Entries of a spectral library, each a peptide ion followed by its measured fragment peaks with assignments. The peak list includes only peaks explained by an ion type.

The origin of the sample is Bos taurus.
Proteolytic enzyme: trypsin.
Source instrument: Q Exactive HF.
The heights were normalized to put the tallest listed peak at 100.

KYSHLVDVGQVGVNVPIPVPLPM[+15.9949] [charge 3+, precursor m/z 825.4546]
```
183.149/8.4 internal PI-CO
186.088/1.1 internal GQ
186.124/1.9 internal VN-CO
197.128/6.6 internal VP
199.108/9.9 y2-CH4SO
211.144/8.3 internal PI
214.119/1.7 internal VN
263.106/100.0 y2
271.140/1.8 internal GVN
285.156/1.2 internal VGQ
294.181/4.8 internal PVP
308.198/3.6 internal PIP
370.208/2.2 internal VGVN
376.190/1.6 y3
407.265/13.1 internal VPIP
473.242/16.8 y4
564.294/2.7 b10^2
613.830/1.9 b11^2
617.405/3.0 internal PIPVPL
629.341/1.7 b5
642.339/3.6 b12^2
669.364/4.9 y6
691.874/2.6 b13^2
728.405/3.3 b6
740.389/1.3 b14-NH3^2
748.894/6.7 b14^2
789.919/1.5 b15-NH3^2
798.430/9.8 b15^2
843.433/2.7 b7
846.958/1.5 b16^2
847.462/2.7 b16^2+i
879.499/4.7 y8
903.496/4.5 b17^2
942.503/3.7 b8
952.024/1.9 b18^2
999.518/1.5 b9
1001.559/2.7 b19^2
1127.588/2.7 b10
1226.658/3.7 b11
1283.666/1.6 b12
1382.742/2.6 b13
1496.787/2.4 b14
1567.864/1.2 a15
1595.852/8.2 b15
1806.006/5.2 b17
```
Certainty: 98%

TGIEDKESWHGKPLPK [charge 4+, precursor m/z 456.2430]
```
129.102/74.5 y1-H2O
130.086/7.6 y1-NH3
131.081/26.0 a2
141.065/6.3 b2-H2O
143.118/94.1 internal GI-CO
147.113/20.1 y1
159.076/30.1 b2
159.092/12.2 imm. W
171.113/27.9 internal GI
183.149/6.5 internal PL-CO
211.143/7.9 internal PL
215.138/12.7 internal IE-CO
226.155/34.0 y2-H2O
243.135/8.4 internal IE
244.165/90.8 y2
388.742/18.7 y7^2
436.242/5.9 y11^3
451.736/7.6 p-H2O^4
454.301/26.0 y4
474.589/13.2 y12^3
517.600/16.3 y13^3
517.936/19.2 y13^3+i
525.291/10.7 y9^2
555.299/35.0 y14^3
555.633/40.9 y14^3+i
574.304/100.0 y15^3
589.812/14.7 y10^2
639.420/32.1 y6
653.870/19.4 y11^2
702.859/7.2 y12-NH3^2
711.379/44.6 y12^2
766.895/26.8 y13-H2O^2
775.898/59.7 y13^2
1049.589/7.4 y9
```
Certainty: 99%

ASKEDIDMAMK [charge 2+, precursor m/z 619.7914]
```
104.053/20.1 imm. M
129.102/100.0 y1-H2O
130.087/12.4 y1-NH3
131.082/6.2 a2
147.112/29.0 y1
159.077/8.5 b2
216.134/16.0 internal SK
278.154/20.6 y2
287.172/5.2 b3
349.191/8.2 y3
398.204/6.3 b4-H2O
416.213/10.1 b4
480.230/20.4 y4
531.238/5.5 b5
532.244/14.9 y9-NH3^2
540.757/34.3 y9^2
584.271/15.8 y10^2
595.262/8.4 y5
610.785/9.8 p-H2O^2
708.342/13.3 y6
759.353/6.5 b7
823.370/36.0 y7
934.413/9.7 y8-H2O
952.409/44.6 y8
961.426/8.9 b9
```
Certainty: 99%

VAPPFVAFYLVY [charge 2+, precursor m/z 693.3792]
```
120.081/30.2 imm. F
136.076/100.0 imm. Y
143.119/21.5 a2
171.113/18.9 b2
182.082/54.7 y1
281.150/43.0 y2
441.249/35.1 internal PPFV
512.286/20.1 b5
659.356/32.5 internal PPFVAF
682.386/18.6 b7
829.449/22.9 b8
992.528/20.4 b9
```
Certainty: 99%